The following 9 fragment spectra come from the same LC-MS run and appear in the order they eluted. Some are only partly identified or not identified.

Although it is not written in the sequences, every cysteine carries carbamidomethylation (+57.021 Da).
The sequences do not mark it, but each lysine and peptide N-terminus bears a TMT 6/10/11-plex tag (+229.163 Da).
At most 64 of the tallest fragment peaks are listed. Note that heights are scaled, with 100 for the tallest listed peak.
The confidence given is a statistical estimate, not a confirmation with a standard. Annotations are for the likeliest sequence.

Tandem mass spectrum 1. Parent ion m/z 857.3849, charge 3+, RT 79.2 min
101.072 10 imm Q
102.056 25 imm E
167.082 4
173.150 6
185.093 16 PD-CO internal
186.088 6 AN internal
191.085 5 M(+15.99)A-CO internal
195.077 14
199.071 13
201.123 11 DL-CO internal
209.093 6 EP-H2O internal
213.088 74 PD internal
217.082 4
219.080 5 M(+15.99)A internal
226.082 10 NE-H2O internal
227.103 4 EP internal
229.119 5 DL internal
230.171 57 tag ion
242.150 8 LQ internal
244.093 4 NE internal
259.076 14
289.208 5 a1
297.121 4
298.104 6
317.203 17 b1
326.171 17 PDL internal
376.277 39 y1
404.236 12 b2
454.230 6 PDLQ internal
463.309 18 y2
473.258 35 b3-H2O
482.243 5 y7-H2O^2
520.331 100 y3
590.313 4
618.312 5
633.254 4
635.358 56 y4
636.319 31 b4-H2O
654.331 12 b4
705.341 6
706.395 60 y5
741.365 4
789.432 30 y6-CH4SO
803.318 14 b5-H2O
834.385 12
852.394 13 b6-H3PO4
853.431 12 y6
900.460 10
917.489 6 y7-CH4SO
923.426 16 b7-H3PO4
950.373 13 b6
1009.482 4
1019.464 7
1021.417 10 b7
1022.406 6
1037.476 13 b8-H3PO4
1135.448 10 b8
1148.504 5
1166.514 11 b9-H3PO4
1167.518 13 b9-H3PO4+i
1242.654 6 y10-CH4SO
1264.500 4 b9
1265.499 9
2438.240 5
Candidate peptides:
1. SSSYS(+79.97)EANEPDLQM(+15.99)AN(+0.98)GSK, probability 0.90
Calculated monoisotopic mass: 2569.1297 Da
Cleavages seen: 13 of 18

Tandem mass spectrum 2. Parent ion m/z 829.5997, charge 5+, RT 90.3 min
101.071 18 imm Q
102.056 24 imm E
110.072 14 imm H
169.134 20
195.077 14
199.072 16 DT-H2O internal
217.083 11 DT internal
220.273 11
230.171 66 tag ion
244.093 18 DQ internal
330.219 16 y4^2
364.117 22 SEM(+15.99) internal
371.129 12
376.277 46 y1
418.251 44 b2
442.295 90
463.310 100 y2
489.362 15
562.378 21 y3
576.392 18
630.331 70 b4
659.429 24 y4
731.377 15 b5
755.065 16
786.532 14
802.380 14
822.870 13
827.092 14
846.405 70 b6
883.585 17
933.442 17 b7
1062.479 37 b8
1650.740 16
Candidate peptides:
1. TSPDTDSEM(+15.99)LIDQSPSDDKGHTEENLS(+79.97)PVSK picked at isotope +1, probability 0.50
2. TSPDTDSEM(+15.99)LIDQS(+79.97)PSDDKGHTEENLSPVSK picked at isotope +1, probability 0.25
3. TSPDTDSEM(+15.99)LIDQSPS(+79.97)DDKGHTEENLSPVSK picked at isotope +1, probability 0.05
4. something unlisted, probability 0.20
Localization is not certain.

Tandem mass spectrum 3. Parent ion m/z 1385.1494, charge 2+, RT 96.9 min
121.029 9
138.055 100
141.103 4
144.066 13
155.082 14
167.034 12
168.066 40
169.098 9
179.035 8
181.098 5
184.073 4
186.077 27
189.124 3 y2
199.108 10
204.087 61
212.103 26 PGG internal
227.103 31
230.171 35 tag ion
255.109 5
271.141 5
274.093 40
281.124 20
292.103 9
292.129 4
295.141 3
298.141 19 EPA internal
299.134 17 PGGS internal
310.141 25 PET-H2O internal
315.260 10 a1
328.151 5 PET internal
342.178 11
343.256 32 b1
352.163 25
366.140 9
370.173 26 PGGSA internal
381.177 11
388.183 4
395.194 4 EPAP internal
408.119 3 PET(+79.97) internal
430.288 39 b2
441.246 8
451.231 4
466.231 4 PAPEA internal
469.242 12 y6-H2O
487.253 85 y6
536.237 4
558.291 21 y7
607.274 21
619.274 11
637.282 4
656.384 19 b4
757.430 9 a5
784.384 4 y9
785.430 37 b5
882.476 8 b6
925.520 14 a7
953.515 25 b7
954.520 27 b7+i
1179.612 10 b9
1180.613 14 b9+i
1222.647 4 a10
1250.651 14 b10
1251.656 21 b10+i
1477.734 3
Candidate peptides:
1. LSPEEPAPEAPETPET(+79.97)PEAPGGSAV picked at isotope +1, probability 0.55
2. LSPEEPAPEAPET(+79.97)PETPEAPGGSAV picked at isotope +1, probability 0.40
Localization is not certain.

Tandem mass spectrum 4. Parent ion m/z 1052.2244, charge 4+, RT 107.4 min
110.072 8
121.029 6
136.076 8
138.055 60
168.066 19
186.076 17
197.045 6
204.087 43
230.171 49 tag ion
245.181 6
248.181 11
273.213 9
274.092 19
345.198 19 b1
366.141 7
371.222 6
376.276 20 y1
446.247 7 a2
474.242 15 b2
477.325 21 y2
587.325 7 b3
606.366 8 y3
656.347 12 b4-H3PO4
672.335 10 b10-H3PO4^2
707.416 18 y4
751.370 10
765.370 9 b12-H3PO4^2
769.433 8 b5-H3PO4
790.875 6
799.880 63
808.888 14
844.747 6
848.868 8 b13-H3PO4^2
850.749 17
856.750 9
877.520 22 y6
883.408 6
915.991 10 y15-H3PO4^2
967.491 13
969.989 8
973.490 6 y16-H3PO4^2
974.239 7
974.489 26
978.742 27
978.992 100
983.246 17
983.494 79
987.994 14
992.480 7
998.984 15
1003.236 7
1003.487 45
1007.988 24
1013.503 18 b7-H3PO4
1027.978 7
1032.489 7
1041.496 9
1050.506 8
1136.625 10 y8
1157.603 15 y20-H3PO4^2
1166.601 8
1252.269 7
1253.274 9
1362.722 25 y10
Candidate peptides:
1. DELS(+79.97)LEDSSRGES(+79.97)PVTADVS(+79.97)RGSPECVGLTETK, probability 0.60
2. DELS(+79.97)LEDSSRGES(+79.97)PVTADVSRGS(+79.97)PECVGLTETK, probability 0.25
3. DELS(+79.97)LEDSSRGES(+79.97)PVT(+79.97)ADVSRGSPECVGLTETK, probability 0.10
Localization is not certain.

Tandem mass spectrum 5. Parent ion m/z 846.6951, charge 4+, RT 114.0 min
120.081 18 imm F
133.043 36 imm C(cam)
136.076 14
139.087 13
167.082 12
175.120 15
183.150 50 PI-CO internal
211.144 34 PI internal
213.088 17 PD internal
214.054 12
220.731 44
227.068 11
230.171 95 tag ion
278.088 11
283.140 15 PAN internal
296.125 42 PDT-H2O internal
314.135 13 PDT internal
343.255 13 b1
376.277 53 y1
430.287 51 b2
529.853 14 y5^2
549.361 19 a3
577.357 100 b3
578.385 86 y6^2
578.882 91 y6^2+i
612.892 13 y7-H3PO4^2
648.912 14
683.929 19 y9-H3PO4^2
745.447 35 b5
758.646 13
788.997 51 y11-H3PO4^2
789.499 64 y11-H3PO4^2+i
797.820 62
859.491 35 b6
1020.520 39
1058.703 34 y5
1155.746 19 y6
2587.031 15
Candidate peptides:
1. ISFPANCPDTM(+15.99)ASAPIAAS(+79.97)PPVKEK picked at isotope +1, probability 0.90
Calculated monoisotopic mass: 3381.7322 Da
Cleavages seen: 8 of 24

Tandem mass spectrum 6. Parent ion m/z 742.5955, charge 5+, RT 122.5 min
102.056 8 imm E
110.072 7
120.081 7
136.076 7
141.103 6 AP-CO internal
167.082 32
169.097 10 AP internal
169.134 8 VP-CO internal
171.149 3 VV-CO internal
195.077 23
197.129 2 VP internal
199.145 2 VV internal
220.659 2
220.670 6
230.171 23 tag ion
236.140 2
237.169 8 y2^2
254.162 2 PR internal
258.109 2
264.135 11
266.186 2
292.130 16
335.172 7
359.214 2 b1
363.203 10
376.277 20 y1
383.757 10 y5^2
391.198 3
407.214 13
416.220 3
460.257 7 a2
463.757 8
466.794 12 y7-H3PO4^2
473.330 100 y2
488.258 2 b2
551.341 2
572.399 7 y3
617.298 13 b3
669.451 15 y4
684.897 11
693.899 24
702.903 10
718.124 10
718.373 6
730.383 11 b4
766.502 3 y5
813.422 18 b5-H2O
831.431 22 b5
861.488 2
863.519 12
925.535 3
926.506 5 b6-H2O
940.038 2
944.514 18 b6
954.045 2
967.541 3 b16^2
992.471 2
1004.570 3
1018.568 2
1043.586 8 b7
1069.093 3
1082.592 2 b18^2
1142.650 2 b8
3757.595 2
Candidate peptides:
1. EEELTLVVVPRPEGVGTESSTAPAPS(+79.97)PPVPK picked at isotope +1, probability 0.95
Calculated monoisotopic mass: 3706.9476 Da
Cleavages seen: 15 of 30

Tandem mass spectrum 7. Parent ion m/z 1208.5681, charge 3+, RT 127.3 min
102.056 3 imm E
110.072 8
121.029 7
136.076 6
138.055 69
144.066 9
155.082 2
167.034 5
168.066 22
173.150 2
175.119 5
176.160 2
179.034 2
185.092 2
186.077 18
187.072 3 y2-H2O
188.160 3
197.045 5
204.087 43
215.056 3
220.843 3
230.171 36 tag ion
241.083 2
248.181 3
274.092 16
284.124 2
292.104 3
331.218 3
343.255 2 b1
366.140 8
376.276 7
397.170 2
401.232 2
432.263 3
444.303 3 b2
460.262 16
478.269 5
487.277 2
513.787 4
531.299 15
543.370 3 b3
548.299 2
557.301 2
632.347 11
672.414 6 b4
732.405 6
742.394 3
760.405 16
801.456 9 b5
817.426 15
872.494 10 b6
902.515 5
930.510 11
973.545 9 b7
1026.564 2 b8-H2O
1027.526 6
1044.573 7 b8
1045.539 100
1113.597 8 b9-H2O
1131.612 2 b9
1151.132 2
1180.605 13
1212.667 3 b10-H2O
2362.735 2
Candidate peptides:
1. LTVEEATASVSEGGGLQGITM(+15.99)KDS(+79.97)DEEEEG picked at isotope +1, probability 0.30
2. LTVEEATASVS(+79.97)EGGGLQGITM(+15.99)KDSDEEEEG picked at isotope +1, probability 0.20
3. LTVEEATASVSEGGGLQGIT(+79.97)M(+15.99)KDSDEEEEG picked at isotope +1, probability 0.20
4. LTVEEATAS(+79.97)VSEGGGLQGITM(+15.99)KDSDEEEEG picked at isotope +1, probability 0.10
Localization is not certain.

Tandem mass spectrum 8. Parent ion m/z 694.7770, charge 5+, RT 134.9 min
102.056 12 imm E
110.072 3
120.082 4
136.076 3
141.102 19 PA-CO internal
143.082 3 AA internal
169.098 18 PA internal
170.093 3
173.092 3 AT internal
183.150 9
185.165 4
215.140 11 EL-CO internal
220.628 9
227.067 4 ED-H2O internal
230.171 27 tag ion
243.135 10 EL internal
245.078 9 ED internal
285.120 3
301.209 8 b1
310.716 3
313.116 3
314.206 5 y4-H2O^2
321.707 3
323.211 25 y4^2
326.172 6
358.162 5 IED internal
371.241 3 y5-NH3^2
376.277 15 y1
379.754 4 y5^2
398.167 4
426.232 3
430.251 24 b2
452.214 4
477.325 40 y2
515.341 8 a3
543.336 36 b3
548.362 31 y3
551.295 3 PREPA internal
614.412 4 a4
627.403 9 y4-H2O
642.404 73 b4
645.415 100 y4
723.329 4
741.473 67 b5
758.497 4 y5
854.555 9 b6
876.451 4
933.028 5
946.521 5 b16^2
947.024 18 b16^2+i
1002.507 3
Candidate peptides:
1. AELVVIEDAATPREPAPLNGS(+79.97)AAELPATK picked at isotope +1, probability 0.50
2. AELVVIEDAATPREPAPLN(+0.98)GS(+79.97)AAELPATK, probability 0.30
3. AELVVIEDAAT(+79.97)PREPAPLNGSAAELPATK picked at isotope +1, probability 0.15

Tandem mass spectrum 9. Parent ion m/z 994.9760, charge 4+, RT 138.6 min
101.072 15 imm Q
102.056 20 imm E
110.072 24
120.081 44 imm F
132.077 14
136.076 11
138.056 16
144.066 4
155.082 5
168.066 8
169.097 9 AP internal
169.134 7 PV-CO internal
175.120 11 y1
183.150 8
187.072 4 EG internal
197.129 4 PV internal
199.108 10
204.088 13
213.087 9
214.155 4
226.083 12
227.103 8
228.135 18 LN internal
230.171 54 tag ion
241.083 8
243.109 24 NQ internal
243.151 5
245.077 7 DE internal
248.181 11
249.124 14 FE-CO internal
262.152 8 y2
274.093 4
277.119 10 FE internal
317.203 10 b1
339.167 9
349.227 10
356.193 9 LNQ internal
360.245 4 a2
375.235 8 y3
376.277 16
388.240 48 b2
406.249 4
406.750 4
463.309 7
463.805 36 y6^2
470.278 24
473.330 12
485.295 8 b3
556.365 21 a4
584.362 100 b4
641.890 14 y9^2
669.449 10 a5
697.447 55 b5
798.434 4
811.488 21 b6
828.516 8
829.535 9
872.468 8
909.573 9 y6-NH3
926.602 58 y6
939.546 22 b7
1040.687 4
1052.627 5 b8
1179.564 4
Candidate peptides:
1. SAPVLNQIFEEGES(+79.97)DDEFDM(+15.99)DENLPPKLSR picked at isotope +1, probability 0.90
Calculated monoisotopic mass: 3974.8539 Da
Cleavages seen: 13 of 29

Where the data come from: The analysed material came from Mus musculus. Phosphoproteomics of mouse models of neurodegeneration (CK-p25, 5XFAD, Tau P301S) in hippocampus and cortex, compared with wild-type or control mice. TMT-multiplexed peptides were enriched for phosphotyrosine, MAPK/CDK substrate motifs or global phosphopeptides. Conditions of this sample: method: TMT labelled, phosphopeptide enrichment, LC-MS/MS. Proteolytic enzyme: trypsin. Ion dissociation was performed by HCD.